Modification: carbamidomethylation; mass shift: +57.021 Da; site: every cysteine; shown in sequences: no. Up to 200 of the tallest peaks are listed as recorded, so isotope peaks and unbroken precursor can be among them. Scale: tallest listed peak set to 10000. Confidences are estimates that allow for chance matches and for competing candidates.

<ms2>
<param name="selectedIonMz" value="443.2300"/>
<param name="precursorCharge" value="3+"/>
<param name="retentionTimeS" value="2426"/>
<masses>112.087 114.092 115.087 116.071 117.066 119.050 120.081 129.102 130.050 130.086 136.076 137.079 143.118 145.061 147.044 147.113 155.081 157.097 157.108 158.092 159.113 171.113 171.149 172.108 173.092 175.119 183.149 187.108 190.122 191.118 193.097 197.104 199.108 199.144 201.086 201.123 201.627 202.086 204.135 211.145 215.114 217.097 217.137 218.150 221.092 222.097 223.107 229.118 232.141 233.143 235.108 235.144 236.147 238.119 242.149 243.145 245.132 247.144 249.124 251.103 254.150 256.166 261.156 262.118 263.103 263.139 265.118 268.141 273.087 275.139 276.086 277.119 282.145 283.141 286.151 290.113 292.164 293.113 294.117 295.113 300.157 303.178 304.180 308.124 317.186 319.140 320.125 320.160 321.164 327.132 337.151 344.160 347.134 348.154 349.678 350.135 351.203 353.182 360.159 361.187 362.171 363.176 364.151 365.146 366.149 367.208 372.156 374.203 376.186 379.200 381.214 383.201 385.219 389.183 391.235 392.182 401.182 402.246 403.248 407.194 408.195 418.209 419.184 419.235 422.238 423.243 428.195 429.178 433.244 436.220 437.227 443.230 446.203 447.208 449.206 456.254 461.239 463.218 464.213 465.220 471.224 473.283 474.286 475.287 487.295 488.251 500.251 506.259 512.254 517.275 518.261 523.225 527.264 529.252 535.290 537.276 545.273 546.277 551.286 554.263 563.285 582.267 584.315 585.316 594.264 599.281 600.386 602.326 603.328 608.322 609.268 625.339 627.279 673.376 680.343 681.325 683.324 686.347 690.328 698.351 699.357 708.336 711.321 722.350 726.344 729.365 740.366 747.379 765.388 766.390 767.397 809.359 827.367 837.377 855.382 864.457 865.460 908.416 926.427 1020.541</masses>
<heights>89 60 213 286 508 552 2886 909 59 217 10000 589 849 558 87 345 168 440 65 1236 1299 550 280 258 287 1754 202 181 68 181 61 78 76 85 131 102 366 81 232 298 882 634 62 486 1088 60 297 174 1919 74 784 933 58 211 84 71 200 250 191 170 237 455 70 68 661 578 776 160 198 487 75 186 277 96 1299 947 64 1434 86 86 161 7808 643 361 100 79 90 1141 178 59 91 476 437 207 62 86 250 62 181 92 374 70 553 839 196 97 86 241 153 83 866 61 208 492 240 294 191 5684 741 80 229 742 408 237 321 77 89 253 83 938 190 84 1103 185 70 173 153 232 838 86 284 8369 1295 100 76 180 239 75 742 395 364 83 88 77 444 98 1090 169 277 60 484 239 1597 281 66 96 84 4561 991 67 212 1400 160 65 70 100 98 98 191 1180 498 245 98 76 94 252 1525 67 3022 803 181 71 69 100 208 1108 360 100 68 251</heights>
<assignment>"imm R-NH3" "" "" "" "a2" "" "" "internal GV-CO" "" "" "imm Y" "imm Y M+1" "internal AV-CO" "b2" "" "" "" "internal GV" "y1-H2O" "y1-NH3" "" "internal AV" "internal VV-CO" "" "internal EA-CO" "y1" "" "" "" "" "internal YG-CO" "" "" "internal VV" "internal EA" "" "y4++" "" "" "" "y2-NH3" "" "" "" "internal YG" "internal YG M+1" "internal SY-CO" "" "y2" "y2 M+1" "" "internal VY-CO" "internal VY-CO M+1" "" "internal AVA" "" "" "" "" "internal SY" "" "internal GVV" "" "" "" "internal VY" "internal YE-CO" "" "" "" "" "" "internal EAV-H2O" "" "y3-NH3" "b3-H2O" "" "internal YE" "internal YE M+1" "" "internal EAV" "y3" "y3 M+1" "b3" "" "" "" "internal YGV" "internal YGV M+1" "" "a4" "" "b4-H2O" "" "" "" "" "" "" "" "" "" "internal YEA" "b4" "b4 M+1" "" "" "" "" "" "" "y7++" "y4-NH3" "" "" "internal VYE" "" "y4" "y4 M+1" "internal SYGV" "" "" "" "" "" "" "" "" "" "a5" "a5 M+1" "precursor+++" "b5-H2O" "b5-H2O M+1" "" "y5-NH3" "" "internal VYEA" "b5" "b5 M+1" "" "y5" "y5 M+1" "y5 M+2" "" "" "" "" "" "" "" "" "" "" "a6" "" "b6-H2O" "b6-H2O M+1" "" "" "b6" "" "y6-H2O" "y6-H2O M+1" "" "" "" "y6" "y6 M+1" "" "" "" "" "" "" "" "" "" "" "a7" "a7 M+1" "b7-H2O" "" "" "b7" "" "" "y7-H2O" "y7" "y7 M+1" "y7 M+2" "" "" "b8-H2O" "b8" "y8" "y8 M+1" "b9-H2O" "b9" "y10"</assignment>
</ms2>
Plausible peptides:
* GSYGVVYEAVAGR (90%)
Molecular formula: C59H90N16O19; Bonds covered: 11 of 12; Protein match: Serine/threonine-protein kinase 35 (STK35, Q8TDR2); Protein positions: 211-223; Organism: Homo sapiens; Measured neutral mass: 1326.668 Da; Order not shown by the fragments: G1-S2

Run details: Sample origin: Homo sapiens. The proteins underwent trypsin digestion. These are HCD spectra.